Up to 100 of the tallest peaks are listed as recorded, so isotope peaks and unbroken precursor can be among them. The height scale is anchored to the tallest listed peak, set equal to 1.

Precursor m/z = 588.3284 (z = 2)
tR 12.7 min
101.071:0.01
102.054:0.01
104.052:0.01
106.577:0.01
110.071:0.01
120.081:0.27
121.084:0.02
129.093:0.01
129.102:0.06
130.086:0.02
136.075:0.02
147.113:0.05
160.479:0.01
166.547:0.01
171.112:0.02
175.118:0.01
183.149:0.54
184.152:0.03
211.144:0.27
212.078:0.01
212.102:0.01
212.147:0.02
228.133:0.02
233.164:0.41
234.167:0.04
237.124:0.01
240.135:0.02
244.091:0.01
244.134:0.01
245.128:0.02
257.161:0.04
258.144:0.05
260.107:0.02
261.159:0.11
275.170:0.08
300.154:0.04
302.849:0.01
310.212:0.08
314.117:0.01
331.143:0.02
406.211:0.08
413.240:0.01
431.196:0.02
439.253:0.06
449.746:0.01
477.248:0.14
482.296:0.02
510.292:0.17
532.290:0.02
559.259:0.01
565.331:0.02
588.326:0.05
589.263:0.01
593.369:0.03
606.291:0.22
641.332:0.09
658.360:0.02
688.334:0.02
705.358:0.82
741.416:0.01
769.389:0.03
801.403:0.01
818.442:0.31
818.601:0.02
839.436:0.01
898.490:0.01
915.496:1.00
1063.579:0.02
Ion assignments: [(147.113, "y1"), (275.170, "y2"), (406.211, "y3"), (477.248, "y4"), (606.291, "y5"), (705.358, "y6"), (818.442, "y7"), (915.496, "y8"), (261.159, "b2"), (129.102, "y1-H2O"), (130.086, "y1-NH3"), (257.161, "y2-H2O"), (258.144, "y2-NH3"), (688.334, "y6-NH3"), (233.164, "a2"), (588.326, "parent++"), (183.149, "PI-CO internal"), (211.144, "PI internal"), (245.128, "FP internal"), (260.107, "MQ internal"), (300.154, "VEA internal"), (310.212, "PIV internal"), (331.143, "AMQ internal"), (413.240, "IVEA internal"), (431.196, "VEAM internal"), (439.253, "PIVE internal"), (510.292, "PIVEA internal"), (641.332, "PIVEAM internal"), (101.071, "Q immonium"), (102.054, "E immonium"), (104.052, "M immonium"), (120.081, "F immonium"), (121.084, "F immonium isotope"), (184.152, "PI-CO internal isotope"), (212.147, "PI internal isotope"), (234.167, "a2 isotope")]
Interpretation: LFPIVEAMQK
Probability: 0.99
Elemental formula: C55H90N12O14S; Precursor mass error: +0.2 ppm; Share of listed intensity explained: 92%; Backbone bonds with an ion: 8 of 9; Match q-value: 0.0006; Order taken from the database: L1-F2

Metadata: Peptides were produced with trypsin as the protease. Note that the instrument was Orbitrap Fusion Lumos.